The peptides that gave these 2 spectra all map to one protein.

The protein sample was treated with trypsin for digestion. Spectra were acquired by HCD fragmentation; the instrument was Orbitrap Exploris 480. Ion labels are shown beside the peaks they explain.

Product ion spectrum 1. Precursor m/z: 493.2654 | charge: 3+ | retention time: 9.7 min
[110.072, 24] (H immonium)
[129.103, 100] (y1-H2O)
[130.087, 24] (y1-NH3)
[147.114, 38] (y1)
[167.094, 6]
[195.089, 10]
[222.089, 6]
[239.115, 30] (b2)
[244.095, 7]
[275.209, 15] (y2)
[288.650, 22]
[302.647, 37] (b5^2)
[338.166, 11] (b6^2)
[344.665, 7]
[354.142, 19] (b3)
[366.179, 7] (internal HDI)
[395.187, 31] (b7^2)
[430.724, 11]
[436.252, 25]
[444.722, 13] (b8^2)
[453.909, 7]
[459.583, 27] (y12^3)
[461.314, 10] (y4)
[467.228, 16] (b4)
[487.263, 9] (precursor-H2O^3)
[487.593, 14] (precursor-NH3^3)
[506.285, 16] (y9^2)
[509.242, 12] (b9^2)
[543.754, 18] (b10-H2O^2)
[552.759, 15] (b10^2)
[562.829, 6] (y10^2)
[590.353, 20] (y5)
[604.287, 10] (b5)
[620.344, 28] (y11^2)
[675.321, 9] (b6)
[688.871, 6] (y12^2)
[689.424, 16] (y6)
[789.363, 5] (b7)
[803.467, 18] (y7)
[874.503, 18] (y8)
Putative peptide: THDIHANVESVKK [near certain]

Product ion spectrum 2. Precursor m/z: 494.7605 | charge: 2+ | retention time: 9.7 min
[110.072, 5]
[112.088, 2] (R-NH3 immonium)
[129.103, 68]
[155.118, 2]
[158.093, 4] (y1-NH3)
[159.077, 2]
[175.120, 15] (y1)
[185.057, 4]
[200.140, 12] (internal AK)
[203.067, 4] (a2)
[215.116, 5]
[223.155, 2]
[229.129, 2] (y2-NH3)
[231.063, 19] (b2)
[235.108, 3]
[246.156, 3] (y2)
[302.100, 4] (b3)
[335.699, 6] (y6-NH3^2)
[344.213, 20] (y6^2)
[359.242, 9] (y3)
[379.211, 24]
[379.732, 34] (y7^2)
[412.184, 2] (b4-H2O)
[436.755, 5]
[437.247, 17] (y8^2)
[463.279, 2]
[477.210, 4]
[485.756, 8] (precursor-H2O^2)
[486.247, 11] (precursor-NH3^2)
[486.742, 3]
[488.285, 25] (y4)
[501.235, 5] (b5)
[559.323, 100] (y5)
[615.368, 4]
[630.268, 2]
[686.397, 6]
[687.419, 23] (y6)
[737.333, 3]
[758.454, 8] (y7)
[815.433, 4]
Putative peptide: DDAKAELAR [near certain]

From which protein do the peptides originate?
Heat resistance protein YfdX1 (C3Y92_06055, A0A4P6HIE6, Solidesulfovibrio carbinolicus).

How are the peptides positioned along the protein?
THDIHANVESVKK (124-136), DDAKAELAR (193-201).

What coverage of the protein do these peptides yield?
The sequence coverage is 22 of 304 residues, equal to 7%.